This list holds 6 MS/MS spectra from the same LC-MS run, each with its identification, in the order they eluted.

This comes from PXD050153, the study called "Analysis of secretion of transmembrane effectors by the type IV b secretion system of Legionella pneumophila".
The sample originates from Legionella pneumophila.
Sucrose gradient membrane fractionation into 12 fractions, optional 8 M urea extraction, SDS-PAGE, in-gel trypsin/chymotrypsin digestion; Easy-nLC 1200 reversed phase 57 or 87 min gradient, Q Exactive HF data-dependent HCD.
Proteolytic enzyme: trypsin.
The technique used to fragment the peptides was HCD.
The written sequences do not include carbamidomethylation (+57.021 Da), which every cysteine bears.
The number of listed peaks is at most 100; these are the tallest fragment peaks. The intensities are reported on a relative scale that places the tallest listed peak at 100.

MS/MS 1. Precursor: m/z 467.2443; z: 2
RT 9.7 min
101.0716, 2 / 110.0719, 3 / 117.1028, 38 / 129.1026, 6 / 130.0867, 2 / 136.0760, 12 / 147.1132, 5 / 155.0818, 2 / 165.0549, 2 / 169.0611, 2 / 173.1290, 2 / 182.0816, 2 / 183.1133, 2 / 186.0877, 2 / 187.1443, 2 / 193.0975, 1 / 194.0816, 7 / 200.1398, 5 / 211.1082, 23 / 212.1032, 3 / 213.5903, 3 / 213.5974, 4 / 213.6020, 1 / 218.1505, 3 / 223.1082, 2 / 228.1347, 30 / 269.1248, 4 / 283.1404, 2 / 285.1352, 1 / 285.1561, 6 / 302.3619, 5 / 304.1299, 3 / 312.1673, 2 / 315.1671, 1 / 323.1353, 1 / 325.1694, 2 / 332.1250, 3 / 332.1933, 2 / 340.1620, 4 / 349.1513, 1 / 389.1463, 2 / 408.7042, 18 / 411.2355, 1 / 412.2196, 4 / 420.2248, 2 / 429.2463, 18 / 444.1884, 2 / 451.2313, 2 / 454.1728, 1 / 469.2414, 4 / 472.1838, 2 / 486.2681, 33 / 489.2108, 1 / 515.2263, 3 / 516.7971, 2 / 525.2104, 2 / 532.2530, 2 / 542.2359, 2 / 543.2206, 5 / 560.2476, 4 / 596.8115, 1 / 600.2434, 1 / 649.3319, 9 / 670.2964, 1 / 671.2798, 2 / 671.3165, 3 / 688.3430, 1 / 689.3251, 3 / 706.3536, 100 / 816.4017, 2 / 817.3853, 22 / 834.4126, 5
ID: VQGYGPNAK
Estimated confidence: secure
Not ruled out: nothing close
Error: +2.6 ppm
Cleavages seen: 8 of 8
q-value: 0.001
Observed mass: 932.474 Da
Peak assignments:
m/z 101.0716: imm. Q
m/z 129.1026: y1-H2O
m/z 130.0867: y1-NH3
m/z 136.0760: imm. Y
m/z 147.1132: y1
m/z 155.0818: internal-GP
m/z 186.0877: internal-QG
m/z 200.1398: a2
m/z 211.1082: b2-NH3
m/z 212.1032: internal-PN
m/z 218.1505: y2
m/z 228.1347: b2
m/z 269.1248: internal-GPN
m/z 283.1404: internal-PNA
m/z 285.1561: b3
m/z 315.1671: y3-NH3
m/z 325.1694: y6++
m/z 332.1933: y3
m/z 340.1620: internal-GPNA
m/z 349.1513: internal-QGY
m/z 411.2355: y4-H2O
m/z 412.2196: y4-NH3
m/z 429.2463: y4
m/z 469.2414: y5-NH3
m/z 486.2681: y5
m/z 649.3319: y6
m/z 689.3251: y7-NH3
m/z 706.3536: y7
m/z 817.3853: y8-NH3
m/z 834.4126: y8

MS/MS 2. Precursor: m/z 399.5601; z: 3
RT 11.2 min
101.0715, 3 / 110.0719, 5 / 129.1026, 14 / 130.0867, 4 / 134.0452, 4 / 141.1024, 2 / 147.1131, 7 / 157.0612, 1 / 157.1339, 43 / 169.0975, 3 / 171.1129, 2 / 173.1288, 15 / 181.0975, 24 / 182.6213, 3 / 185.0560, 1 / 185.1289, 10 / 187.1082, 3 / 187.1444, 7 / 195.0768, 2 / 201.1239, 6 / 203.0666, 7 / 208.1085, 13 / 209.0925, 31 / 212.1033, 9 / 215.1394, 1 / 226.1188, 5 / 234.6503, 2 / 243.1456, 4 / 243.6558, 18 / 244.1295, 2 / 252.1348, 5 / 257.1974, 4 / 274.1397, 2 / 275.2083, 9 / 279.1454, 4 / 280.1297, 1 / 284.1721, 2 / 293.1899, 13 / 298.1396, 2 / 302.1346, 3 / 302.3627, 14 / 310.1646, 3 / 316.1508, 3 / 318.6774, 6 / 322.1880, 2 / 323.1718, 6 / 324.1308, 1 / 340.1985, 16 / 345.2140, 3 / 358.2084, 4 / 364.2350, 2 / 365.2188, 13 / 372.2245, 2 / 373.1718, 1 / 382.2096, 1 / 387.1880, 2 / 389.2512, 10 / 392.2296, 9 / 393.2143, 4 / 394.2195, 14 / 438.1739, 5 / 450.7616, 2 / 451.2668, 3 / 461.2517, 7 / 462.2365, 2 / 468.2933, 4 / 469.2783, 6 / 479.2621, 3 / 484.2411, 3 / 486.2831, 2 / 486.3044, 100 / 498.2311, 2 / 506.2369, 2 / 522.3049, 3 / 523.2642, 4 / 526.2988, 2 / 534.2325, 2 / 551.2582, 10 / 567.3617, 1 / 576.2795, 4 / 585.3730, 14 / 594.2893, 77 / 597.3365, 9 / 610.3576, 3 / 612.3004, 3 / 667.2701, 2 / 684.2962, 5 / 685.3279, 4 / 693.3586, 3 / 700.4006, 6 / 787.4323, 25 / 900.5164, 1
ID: QPAISDVPNKK
Estimated confidence: secure
Not ruled out: nothing close
Error: +2.0 ppm
Cleavages seen: 9 of 10
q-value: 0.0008
Observed mass: 1195.658 Da
Peak assignments:
m/z 101.0715: a1
m/z 129.1026: y1-H2O
m/z 130.0867: y1-NH3
m/z 141.1024: internal-PA-CO
m/z 147.1131: y1
m/z 157.1339: internal-AI-CO
m/z 169.0975: internal-PA
m/z 173.1288: internal-IS-CO
m/z 185.0560: internal-SD-H2O
m/z 185.1289: internal-AI
m/z 201.1239: internal-IS
m/z 203.0666: internal-SD
m/z 208.1085: b2-H2O
m/z 209.0925: b2-NH3
m/z 212.1033: internal-PN
m/z 226.1188: b2
m/z 243.1456: internal-NK
m/z 243.6558: y4++
m/z 257.1974: y2-H2O
m/z 275.2083: y2
m/z 279.1454: b3-H2O
m/z 280.1297: b3-NH3
m/z 293.1899: y5++
m/z 298.1396: internal-ISD-H2O
m/z 302.1346: internal-SDV
m/z 316.1508: internal-ISD
m/z 340.1985: internal-PNK
m/z 372.2245: y3-NH3
m/z 387.1880: internal-AISD
m/z 389.2512: y3
m/z 392.2296: b4-H2O
m/z 393.2143: b4-NH3
m/z 394.2195: y7++
m/z 450.7616: y8++
m/z 451.2668: y8++ isotope
m/z 468.2933: y4-H2O
m/z 469.2783: y4-NH3
m/z 479.2621: b5-H2O
m/z 484.2411: internal-PAISD
m/z 486.2831: y9++
m/z 486.3044: y4
m/z 526.2988: y10-NH3++
m/z 585.3730: y5
m/z 594.2893: b6-H2O
m/z 612.3004: b6
m/z 693.3586: b7-H2O
m/z 700.4006: y6
m/z 787.4323: y7
m/z 900.5164: y8

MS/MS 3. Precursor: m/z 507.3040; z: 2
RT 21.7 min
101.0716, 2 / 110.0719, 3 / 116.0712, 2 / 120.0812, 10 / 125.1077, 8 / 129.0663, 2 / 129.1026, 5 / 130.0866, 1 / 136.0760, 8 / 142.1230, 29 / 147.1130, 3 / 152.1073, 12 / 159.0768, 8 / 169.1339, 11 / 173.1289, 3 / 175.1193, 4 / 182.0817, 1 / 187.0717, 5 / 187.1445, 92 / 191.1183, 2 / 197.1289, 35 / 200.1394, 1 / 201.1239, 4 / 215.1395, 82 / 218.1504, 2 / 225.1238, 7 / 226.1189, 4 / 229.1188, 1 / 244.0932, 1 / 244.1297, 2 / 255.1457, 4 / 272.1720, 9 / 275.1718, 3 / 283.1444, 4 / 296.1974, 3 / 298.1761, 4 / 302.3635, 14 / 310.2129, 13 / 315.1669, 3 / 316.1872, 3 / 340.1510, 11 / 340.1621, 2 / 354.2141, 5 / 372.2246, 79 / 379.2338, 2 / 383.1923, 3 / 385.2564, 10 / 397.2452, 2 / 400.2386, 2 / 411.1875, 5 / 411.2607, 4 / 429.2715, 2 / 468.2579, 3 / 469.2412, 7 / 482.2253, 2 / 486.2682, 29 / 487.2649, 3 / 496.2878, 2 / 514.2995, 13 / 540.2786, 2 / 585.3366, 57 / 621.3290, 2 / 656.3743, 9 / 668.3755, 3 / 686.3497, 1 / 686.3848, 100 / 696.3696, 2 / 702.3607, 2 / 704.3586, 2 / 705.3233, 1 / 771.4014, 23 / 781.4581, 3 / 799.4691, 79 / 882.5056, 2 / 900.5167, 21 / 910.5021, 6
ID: LTITVNPGAK
Estimated confidence: secure
Not ruled out: nothing close
Error: +1.7 ppm
Cleavages seen: 9 of 9
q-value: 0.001
Organism: Legionella pneumophila
Observed mass: 1012.593 Da
Peak assignments:
m/z 101.0716: internal-GA-CO
m/z 129.0663: internal-GA
m/z 129.1026: y1-H2O
m/z 130.0866: y1-NH3
m/z 147.1130: y1
m/z 187.1445: a2
m/z 197.1289: b2-H2O
m/z 200.1394: y2-H2O
m/z 201.1239: y2-NH3
m/z 215.1395: b2
m/z 218.1504: y2
m/z 226.1189: internal-PGA
m/z 275.1718: y3
m/z 298.1761: internal-TIT-H2O
m/z 310.2129: b3-H2O
m/z 315.1669: internal-TVN
m/z 316.1872: internal-TIT
m/z 340.1621: internal-NPGA
m/z 354.2141: y4-H2O
m/z 372.2246: y4
m/z 400.2386: y8++
m/z 411.2607: b4-H2O
m/z 429.2715: b4
m/z 469.2412: y5-NH3
m/z 486.2682: y5
m/z 585.3366: y6
m/z 668.3755: y7-H2O
m/z 686.3848: y7
m/z 781.4581: y8-H2O
m/z 799.4691: y8
m/z 882.5056: y9-H2O
m/z 900.5167: y9

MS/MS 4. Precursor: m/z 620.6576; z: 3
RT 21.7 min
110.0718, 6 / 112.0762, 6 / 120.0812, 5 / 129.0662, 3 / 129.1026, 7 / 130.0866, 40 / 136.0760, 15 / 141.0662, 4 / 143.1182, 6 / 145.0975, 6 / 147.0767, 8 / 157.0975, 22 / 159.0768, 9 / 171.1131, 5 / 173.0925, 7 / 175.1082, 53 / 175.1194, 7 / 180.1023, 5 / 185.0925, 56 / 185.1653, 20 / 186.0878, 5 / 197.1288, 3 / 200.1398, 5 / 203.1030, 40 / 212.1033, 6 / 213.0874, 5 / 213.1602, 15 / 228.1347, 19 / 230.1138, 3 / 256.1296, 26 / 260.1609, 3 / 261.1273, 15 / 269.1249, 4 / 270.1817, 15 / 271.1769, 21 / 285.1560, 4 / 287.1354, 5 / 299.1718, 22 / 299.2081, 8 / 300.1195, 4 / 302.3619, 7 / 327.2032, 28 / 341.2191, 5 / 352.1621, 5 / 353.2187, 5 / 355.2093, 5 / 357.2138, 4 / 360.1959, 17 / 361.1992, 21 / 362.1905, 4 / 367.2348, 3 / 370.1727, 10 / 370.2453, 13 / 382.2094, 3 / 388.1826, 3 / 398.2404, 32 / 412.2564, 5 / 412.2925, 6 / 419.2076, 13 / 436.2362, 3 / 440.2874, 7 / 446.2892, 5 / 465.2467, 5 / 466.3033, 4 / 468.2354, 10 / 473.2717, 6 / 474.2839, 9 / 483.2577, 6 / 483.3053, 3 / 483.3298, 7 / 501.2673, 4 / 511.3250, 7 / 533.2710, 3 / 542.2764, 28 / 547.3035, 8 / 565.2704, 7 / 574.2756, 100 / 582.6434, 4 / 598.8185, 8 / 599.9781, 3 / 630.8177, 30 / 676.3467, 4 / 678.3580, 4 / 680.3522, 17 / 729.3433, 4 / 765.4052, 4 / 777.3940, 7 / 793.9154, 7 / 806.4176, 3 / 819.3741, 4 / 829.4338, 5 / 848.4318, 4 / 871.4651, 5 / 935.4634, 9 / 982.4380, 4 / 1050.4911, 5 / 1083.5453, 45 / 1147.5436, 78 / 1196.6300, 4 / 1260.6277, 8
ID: TTAGGIVIPDSATEKPM(ox)R
Estimated confidence: secure
Not ruled out: nothing close
Error: +2.7 ppm
Cleavages seen: 15 of 17
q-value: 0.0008
Organism: Legionella pneumophila
Observed mass: 1858.951 Da
Peak assignments:
m/z 129.0662: internal-AG
m/z 141.0662: internal-SA-H2O
m/z 143.1182: internal-GI-CO
m/z 145.0975: internal-TA-CO
m/z 159.0768: internal-SA
m/z 171.1131: internal-GI
m/z 173.0925: internal-TA
m/z 175.1082: a2
m/z 175.1194: y1
m/z 185.0925: b2-H2O
m/z 185.1653: internal-IV-CO
m/z 186.0878: internal-AGG
m/z 203.1030: b2
m/z 212.1033: internal-TAG-H2O
m/z 213.0874: internal-PD
m/z 213.1602: internal-IV
m/z 228.1347: internal-GGI
m/z 230.1138: internal-TAG
m/z 256.1296: b3-H2O
m/z 270.1817: internal-GIV
m/z 287.1354: internal-TAGG
m/z 299.1718: internal-AGGI
m/z 300.1195: internal-PDS
m/z 327.2032: internal-GGIV
m/z 355.2093: y3-CH4SO
m/z 370.1727: b5-H2O
m/z 388.1826: b5
m/z 419.2076: y3
m/z 436.2362: y8-CH4SO++
m/z 468.2354: y8++
m/z 473.2717: a6
m/z 483.2577: b6-H2O
m/z 483.3053: y4-CH4SO
m/z 501.2673: b6
m/z 542.2764: y10-CH4SO++
m/z 547.3035: y4
m/z 565.2704: y10-H2O++
m/z 574.2756: y10++
m/z 598.8185: y11-CH4SO++
m/z 630.8177: y11++
m/z 676.3467: y5
m/z 680.3522: y12++
m/z 765.4052: y14++
m/z 777.3940: y6
m/z 793.9154: y15++
m/z 829.4338: y16++
m/z 848.4318: y7
m/z 871.4651: y8-CH4SO
m/z 935.4634: y8
m/z 1050.4911: y9
m/z 1083.5453: y10-CH4SO
m/z 1147.5436: y10
m/z 1196.6300: y11-CH4SO
m/z 1260.6277: y11

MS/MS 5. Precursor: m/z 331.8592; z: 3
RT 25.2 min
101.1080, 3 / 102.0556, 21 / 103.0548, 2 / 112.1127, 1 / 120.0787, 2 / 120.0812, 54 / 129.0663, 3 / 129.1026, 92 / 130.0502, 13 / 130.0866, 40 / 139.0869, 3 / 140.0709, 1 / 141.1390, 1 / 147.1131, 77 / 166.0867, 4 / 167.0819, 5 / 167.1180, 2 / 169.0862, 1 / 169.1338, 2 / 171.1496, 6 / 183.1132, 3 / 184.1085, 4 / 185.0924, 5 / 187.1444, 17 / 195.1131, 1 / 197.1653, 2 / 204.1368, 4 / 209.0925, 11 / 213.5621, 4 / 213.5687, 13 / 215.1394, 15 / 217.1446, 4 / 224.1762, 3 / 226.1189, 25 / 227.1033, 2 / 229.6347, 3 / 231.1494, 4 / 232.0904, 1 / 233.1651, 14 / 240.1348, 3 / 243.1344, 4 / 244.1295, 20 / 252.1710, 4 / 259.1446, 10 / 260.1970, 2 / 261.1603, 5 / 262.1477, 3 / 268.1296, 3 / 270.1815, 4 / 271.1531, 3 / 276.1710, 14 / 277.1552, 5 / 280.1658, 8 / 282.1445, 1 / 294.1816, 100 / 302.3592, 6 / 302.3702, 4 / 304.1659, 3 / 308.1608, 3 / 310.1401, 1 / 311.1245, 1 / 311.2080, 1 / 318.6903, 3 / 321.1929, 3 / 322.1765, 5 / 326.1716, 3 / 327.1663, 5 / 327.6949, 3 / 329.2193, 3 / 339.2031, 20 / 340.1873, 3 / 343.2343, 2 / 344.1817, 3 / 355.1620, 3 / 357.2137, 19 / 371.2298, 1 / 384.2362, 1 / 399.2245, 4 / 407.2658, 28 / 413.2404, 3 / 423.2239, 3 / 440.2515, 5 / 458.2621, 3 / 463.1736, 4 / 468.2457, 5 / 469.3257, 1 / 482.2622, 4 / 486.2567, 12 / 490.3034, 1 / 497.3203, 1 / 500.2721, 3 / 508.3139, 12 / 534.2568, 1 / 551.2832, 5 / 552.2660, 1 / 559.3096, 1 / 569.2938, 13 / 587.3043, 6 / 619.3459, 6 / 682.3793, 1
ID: DKLETLFK
Estimated confidence: secure
Not ruled out: nothing close
Error: +1.5 ppm
Cleavages seen: 6 of 7
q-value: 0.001
Observed mass: 992.556 Da
Peak assignments:
m/z 101.1080: imm. K
m/z 102.0556: imm. E
m/z 120.0812: imm. F
m/z 129.1026: y1-H2O
m/z 130.0866: y1-NH3
m/z 147.1131: y1
m/z 187.1444: internal-TL-CO
m/z 204.1368: y3++
m/z 215.1394: internal-TL
m/z 226.1189: b2-H2O
m/z 227.1033: b2-NH3
m/z 233.1651: internal-LF-CO
m/z 243.1344: internal-LE
m/z 244.1295: b2
m/z 261.1603: internal-LF
m/z 276.1710: y2-H2O
m/z 277.1552: y2-NH3
m/z 294.1816: y2
m/z 326.1716: internal-LET-H2O
m/z 329.2193: a3
m/z 339.2031: b3-H2O
m/z 340.1873: b3-NH3
m/z 344.1817: internal-LET
m/z 357.2137: b3
m/z 371.2298: internal-KLE
m/z 407.2658: y3
m/z 458.2621: a4
m/z 468.2457: b4-H2O
m/z 486.2567: b4
m/z 490.3034: y4-H2O
m/z 508.3139: y4
m/z 559.3096: a5
m/z 569.2938: b5-H2O
m/z 587.3043: b5
m/z 619.3459: y5-H2O
m/z 682.3793: b6-H2O

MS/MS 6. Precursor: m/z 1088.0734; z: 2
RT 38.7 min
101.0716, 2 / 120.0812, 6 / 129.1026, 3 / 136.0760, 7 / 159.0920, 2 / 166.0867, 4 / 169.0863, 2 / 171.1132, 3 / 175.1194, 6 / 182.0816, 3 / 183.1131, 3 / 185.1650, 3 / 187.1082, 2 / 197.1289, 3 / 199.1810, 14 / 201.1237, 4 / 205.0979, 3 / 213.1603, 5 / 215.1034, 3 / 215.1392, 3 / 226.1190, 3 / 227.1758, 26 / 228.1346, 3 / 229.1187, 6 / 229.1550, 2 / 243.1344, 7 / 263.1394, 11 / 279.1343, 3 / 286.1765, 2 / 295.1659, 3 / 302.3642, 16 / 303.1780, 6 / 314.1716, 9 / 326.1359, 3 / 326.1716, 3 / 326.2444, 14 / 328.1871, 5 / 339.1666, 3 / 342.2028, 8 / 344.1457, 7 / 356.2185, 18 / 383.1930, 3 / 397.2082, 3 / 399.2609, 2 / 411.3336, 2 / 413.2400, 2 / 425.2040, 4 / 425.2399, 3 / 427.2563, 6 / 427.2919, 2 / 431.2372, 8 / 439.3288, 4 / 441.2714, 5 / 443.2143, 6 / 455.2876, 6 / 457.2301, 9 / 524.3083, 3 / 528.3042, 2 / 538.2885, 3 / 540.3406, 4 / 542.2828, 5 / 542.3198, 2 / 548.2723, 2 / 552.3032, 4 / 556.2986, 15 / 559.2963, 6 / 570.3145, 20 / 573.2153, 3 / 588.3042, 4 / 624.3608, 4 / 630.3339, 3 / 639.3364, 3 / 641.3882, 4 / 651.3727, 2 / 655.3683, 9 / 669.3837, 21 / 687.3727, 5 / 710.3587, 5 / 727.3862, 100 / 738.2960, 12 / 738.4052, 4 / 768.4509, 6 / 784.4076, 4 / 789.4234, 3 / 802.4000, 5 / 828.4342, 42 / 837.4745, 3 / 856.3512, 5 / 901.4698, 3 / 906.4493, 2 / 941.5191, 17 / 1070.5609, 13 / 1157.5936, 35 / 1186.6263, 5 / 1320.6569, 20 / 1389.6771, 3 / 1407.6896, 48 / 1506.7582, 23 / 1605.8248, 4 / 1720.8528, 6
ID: ILEVDVVSYSELTPAQQQR
Estimated confidence: secure
Not ruled out: nothing close
Error: +4.7 ppm
Cleavages seen: 17 of 18
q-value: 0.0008
Organism: Legionella pneumophila
Observed mass: 2174.132 Da
Peak assignments:
m/z 101.0716: imm. Q
m/z 136.0760: imm. Y
m/z 175.1194: y1
m/z 187.1082: internal-VS
m/z 197.1289: internal-LT-H2O
m/z 199.1810: a2
m/z 201.1237: internal-EV-CO
m/z 215.1034: internal-VD
m/z 215.1392: internal-LT
m/z 227.1758: b2
m/z 229.1187: internal-EV
m/z 243.1344: internal-LE
m/z 286.1765: internal-VVS
m/z 303.1780: y2
m/z 314.1716: internal-VDV
m/z 326.1359: internal-EVD-H2O
m/z 342.2028: internal-LEV
m/z 344.1457: internal-EVD
m/z 356.2185: b3
m/z 413.2400: internal-VDVV
m/z 427.2919: a4
m/z 431.2372: y3
m/z 443.2143: internal-EVDV
m/z 455.2876: b4
m/z 457.2301: internal-LEVD
m/z 542.3198: a5
m/z 552.3032: b5-H2O
m/z 559.2963: y4
m/z 570.3145: b5
m/z 630.3339: y5
m/z 641.3882: a6
m/z 651.3727: b6-H2O
m/z 669.3837: b6
m/z 710.3587: y6-NH3
m/z 727.3862: y6
m/z 768.4509: b7
m/z 828.4342: y7
m/z 837.4745: b8-H2O
m/z 941.5191: y8
m/z 1070.5609: y9
m/z 1157.5936: y10
m/z 1320.6569: y11
m/z 1389.6771: y12-H2O
m/z 1407.6896: y12
m/z 1506.7582: y13
m/z 1605.8248: y14
m/z 1720.8528: y15